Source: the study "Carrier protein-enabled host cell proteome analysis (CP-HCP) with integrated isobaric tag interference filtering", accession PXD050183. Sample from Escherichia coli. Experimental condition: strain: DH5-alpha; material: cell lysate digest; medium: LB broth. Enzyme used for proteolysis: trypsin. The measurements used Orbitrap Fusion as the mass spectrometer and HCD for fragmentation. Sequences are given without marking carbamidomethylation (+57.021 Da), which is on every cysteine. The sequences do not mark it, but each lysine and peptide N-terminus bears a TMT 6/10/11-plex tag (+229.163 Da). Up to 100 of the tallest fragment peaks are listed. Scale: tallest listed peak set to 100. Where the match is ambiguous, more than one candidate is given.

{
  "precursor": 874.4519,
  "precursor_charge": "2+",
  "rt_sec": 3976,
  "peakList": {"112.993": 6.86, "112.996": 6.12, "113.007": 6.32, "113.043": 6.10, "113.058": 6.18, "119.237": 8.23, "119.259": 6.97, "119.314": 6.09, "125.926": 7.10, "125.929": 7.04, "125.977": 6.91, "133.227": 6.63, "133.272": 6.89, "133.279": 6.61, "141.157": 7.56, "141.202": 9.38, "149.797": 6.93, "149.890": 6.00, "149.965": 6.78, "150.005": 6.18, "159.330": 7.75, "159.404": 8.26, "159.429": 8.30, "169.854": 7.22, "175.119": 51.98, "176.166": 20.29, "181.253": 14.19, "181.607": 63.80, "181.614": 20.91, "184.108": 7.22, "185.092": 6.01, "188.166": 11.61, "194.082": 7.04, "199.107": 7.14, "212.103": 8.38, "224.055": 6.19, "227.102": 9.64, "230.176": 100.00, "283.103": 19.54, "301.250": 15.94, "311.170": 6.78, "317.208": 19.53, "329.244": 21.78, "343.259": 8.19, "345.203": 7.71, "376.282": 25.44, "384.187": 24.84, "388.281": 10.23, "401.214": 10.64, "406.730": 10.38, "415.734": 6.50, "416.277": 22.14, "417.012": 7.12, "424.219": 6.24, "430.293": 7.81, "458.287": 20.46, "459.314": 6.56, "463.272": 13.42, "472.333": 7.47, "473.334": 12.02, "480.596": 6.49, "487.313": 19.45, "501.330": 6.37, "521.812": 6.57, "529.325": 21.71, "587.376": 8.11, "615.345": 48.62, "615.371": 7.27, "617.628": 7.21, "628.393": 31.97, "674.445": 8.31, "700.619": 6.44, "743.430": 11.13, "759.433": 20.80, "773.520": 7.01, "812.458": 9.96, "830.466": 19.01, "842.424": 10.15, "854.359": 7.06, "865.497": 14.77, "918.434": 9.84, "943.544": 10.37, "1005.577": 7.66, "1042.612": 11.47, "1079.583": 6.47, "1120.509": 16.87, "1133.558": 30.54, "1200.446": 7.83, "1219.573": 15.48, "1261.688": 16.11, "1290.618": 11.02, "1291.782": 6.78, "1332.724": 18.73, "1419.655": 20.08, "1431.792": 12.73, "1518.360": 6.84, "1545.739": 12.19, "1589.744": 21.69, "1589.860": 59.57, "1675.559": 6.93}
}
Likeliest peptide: VEAVMAGMDITPER [almost certain, 99%]
Molecular formula: C71[13C]4H127N18[15N]O24S2; Explained intensity: 29%; Cleavages seen: 9 of 13; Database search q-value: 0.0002; Protein: Putative ABC transporter arginine-binding protein 2 (artI, P30859); Residues: 81-94; Neutral mass: 1746.889 Da; Residues the ladder does not order: G7-D9, I10-T11, P12-E13
Peak identities: 175.12 [y1]; 401.21 [y3]; 615.35 [y5]; 918.43 [y8]; 1120.51 [y10]; 1219.57 [y11]; 1290.62 [y12]; 1419.66 [y13]; 329.24 [b1]; 458.29 [b2]; 529.33 [b3]; 628.39 [b4]; 759.43 [b5]; 830.47 [b6]; 1133.56 [b9]; 384.19 [y3-NH3]; 812.46 [b6-H2O]; 430.29 [a2]; 501.33 [a3]